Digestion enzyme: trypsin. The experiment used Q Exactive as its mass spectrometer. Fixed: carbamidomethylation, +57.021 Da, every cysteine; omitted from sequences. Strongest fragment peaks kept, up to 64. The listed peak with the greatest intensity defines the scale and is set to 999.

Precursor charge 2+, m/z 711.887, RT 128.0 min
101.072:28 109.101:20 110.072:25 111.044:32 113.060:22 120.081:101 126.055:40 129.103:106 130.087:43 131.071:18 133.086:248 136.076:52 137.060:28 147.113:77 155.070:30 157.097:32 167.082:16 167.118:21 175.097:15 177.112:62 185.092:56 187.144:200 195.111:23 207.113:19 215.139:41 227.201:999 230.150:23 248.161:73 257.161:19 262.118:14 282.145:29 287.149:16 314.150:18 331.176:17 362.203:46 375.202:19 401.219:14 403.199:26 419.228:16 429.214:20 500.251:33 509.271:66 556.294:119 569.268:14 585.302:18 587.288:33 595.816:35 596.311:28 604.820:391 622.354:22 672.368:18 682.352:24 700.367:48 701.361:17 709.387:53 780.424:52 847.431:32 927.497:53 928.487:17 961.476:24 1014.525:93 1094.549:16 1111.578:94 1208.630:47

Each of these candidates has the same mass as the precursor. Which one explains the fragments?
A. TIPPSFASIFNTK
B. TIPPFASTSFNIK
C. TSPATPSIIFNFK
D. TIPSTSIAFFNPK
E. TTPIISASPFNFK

A, which is TIPPSFASIFNTK. In terms of matched b and y ions, the counts are 14 for A, 8 for B, 1 for C, 6 for D and 1 for E.

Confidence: 99%
Annotation:
- y(1), 147.113
- y(2), 248.161
- y(3), 362.203
- y(4), 509.271
- y(5), 622.354
- y(6), 709.387
- y(7), 780.424
- y(8), 927.497
- y(9), 1014.525
- y(10), 1111.578
- y(10)^2+, 556.294
- y(11), 1208.630
- y(11)^2+, 604.820
- b(2), 215.139
- y(1)-H2O, 129.103
- y(1)-NH3, 130.087
- y(2)-H2O, 230.150
- y(10)-NH3, 1094.549
- y(11)-H2O^2+, 595.816
- y(11)-NH3^2+, 596.311
- a(2), 187.144
- int PS-CO, 157.097
- int PS-H2O, 167.082
- int PP-CO, 167.118
- int PS, 185.092
- int PP, 195.111
- int FN, 262.118
- int PPS, 282.145
- int IFN, 375.202
- int PSFA, 403.199
- int FASI, 419.228
- int PPSF, 429.214
- int PPSFA, 500.251
- imm(F), 120.081